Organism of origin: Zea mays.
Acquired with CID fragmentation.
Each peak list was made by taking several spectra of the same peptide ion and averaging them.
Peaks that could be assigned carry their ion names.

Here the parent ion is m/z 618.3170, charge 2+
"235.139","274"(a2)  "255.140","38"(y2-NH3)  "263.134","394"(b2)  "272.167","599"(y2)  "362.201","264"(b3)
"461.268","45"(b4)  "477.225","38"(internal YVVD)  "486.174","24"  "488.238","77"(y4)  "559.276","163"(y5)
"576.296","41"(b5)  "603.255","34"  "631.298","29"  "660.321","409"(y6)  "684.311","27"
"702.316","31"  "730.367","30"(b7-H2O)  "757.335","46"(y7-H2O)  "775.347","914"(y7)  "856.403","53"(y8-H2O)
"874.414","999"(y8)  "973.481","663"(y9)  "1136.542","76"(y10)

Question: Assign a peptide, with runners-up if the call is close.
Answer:
- VYVVDTATDPR | 99%

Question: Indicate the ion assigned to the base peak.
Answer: The peak at m/z 874.414 is assigned to y8, which represents the last 8 residues (VDTATDPR), charge 1+.

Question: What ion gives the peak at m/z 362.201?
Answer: That's b3 at m/z 362.201, in other words the first 3 residues (VYV), charge 1+.

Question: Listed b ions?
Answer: b2, b3, b4 and b5.

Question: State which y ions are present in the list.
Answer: y2, y4, y5, y6, y7, y8, y9 and y10.